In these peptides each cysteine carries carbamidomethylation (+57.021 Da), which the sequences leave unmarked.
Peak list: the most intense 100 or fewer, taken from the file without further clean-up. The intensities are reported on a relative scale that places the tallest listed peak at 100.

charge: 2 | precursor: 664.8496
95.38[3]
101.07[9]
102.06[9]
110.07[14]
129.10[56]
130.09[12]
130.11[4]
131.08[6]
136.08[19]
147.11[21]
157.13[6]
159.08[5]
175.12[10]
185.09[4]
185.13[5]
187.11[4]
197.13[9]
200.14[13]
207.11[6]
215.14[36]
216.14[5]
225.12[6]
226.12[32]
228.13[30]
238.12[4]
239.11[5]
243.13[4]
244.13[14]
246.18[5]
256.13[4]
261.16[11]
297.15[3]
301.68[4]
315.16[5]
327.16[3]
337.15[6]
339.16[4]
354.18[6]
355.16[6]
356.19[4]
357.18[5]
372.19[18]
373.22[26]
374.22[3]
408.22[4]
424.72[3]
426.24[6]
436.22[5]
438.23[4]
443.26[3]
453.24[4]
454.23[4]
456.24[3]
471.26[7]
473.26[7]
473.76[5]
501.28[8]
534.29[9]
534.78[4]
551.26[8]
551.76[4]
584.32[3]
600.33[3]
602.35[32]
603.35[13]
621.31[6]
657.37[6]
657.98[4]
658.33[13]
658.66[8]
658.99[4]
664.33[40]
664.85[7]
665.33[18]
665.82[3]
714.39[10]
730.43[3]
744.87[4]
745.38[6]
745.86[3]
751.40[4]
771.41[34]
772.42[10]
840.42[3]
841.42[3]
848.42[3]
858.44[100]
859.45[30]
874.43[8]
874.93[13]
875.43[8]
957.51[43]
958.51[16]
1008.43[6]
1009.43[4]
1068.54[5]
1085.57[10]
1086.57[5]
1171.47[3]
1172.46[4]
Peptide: GSVQVSGGGVQPTR, 0.99
Mods: none; Elemental formula: C54H93N19O20; Precursor mass error: +0.2 ppm; Protein's organism: Ectocarpus siliculosus
Peak annotations: {"858.44": "y9", "957.51": "y10", "771.41": "y8", "226.12": "b3-H2O", "859.45": "y9 isotope", "373.22": "y3", "372.19": "b4", "958.51": "y10 isotope", "244.13": "b3", "1085.57": "y11", "714.39": "y7", "772.42": "y8 isotope", "175.12": "y1", "534.29": "y11-H2O++", "101.07": "immonium Q", "501.28": "y4", "664.85": "precursor++", "471.26": "b5", "355.16": "b4-NH3", "426.24": "int VQPT", "354.18": "b4-H2O", "657.37": "y6", "315.16": "int SVQ", "1068.54": "y11-NH3", "1086.57": "y11 isotope", "454.23": "b5-NH3", "534.78": "y11-NH3++", "443.26": "a5", "841.42": "y9-NH3", "327.16": "int QPT", "297.15": "int SVQ-H2O"}

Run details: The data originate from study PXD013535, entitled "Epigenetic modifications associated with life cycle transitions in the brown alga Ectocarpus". organism=Ectocarpus siliculosus. Conditions of this sample: strain: Ec32; material: histones from isolated nuclei; extract: acid-extracted histones, SDS-PAGE gel band, protease digest. The protein sample was treated with trypsin for digestion. Mass spectrometer Q Exactive HF-X, fragmentation HCD.